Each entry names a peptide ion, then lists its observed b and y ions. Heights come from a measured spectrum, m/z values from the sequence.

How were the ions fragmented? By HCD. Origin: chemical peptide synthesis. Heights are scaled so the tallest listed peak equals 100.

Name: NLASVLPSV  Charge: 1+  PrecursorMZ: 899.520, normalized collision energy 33
m/z: 205.118 | I: 9 (y2)
m/z: 228.134 | I: 100 (b2)
m/z: 299.171 | I: 62 (b3)
m/z: 302.171 | I: 73 (y3)
m/z: 386.203 | I: 35 (b4)
m/z: 415.255 | I: 29 (y4)
m/z: 485.272 | I: 19 (b5)
m/z: 598.356 | I: 12 (b6)
m/z: 695.409 | I: 1 (b7)

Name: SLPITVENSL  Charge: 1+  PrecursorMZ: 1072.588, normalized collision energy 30
m/z: 201.123 | I: 54 (b2)
m/z: 298.176 | I: 51 (b3)
m/z: 333.177 | I: 32 (y3)
m/z: 411.260 | I: 100 (b4)
m/z: 512.308 | I: 62 (b5)
m/z: 611.376 | I: 50 (b6)
m/z: 740.419 | I: 31 (b7)
m/z: 872.472 | I: 84 (y8)

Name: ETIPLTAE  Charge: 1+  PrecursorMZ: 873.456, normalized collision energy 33
m/z: 148.060 | I: 12 (y1)
m/z: 219.098 | I: 7 (y2)
m/z: 231.098 | I: 8 (b2)
m/z: 320.145 | I: 29 (y3)
m/z: 344.182 | I: 4 (b3)
m/z: 433.229 | I: 6 (y4)
m/z: 441.234 | I: 9 (b4)
m/z: 530.282 | I: 100 (y5)
m/z: 554.318 | I: 2 (b5)
m/z: 643.366 | I: 4 (y6)

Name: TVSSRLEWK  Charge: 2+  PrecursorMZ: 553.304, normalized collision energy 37
m/z: 147.113 | I: 26 (y1)
m/z: 201.123 | I: 32 (b2)
m/z: 333.192 | I: 19 (y2)
m/z: 453.246 | I: 6 (y7^2+)
m/z: 462.235 | I: 1 (y3)
m/z: 502.780 | I: 6 (y8^2+)
m/z: 531.289 | I: 10 (b5)
m/z: 575.319 | I: 1 (y4)
m/z: 644.373 | I: 3 (b6)
m/z: 773.415 | I: 46 (b7)
m/z: 818.452 | I: 8 (y6)
m/z: 905.484 | I: 100 (y7)
m/z: 959.495 | I: 7 (b8)
m/z: 1004.552 | I: 6 (y8)